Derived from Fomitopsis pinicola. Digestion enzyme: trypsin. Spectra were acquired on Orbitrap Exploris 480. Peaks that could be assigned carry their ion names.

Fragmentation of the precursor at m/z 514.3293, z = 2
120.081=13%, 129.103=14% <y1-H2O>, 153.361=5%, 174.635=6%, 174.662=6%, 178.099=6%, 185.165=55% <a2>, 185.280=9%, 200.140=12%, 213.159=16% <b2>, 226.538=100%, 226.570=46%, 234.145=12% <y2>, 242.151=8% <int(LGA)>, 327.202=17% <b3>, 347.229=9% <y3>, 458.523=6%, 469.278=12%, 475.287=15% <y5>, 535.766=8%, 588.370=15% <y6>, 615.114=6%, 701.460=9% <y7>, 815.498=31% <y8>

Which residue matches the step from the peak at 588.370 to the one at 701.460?
The step is 113.090; leucine or isoleucine (L/I) has residue mass 113.084 and matches it.

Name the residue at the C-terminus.
That is lysine (K).

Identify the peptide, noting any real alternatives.
LVNILGAISK (99%)

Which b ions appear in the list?
b2 and b3.

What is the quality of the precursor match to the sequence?
The calculated m/z is 514.3291, so the error is +0.3 ppm.

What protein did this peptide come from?
Importin alpha re-exporter (DAEQUDRAFT_711810, A0A165PQ56, Daedalea quercina), residues 611 to 620 (shared; other genes: 1).